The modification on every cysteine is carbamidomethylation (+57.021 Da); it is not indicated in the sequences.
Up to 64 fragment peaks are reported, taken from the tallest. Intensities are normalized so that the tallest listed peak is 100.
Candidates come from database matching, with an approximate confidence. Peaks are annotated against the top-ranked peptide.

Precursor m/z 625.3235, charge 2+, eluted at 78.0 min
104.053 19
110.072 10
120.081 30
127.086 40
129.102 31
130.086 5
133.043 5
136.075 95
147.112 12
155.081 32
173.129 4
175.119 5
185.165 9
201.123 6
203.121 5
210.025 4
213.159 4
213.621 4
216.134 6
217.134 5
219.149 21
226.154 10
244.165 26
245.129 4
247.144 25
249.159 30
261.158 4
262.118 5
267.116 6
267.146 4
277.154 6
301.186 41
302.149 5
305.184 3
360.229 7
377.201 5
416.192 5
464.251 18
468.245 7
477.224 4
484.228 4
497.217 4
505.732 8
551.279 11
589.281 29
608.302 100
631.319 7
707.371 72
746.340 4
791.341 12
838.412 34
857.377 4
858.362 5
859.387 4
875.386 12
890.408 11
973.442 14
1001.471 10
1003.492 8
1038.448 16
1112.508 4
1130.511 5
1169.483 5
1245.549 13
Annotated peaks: 147.112: y(1), 377.201: y(3), 589.281: y(5), 791.341: y(7), 890.408: y(8), 1003.492: y(9), 247.144: b(2), 360.229: b(3), 129.102: y(1)-18, 130.086: y(1)-17, 219.149: a(2), 120.081: imm. F
Possible peptides:
* VFLVSDPDTEK [0.90]
Modified residues: none; Matched intensity: 21%; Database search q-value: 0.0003; Measured neutral mass: 1248.632 Da

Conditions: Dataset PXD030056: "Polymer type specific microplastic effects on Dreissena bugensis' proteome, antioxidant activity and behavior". Origin (species): Dreissena rostriformis bugensis. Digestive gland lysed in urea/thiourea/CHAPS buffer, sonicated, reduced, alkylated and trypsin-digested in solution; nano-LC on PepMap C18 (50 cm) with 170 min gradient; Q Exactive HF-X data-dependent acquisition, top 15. Experimental condition: material: digestive gland. The protease used was trypsin. Which instrument? Q Exactive HF-X.